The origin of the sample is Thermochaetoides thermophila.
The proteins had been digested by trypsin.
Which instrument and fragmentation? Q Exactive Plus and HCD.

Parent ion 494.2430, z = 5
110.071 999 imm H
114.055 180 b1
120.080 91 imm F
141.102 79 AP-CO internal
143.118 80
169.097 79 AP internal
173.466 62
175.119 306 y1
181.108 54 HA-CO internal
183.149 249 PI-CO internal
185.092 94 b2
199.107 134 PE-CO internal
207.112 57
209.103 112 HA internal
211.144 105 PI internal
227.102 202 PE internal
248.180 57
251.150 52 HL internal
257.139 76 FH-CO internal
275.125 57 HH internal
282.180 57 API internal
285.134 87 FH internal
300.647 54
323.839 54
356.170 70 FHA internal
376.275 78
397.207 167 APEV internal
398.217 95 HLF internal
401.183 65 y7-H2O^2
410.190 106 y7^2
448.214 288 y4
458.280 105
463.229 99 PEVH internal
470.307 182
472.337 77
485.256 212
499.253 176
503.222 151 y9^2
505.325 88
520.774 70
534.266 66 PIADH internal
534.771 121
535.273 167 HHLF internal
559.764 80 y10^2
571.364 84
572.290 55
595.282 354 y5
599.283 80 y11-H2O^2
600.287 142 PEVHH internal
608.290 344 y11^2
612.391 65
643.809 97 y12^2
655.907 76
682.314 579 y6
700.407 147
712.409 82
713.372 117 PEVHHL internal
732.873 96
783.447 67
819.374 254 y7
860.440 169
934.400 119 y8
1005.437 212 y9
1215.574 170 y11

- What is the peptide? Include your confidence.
  [Acetyl]-AAPEVHHLFHAPIADHSFSADR - 99%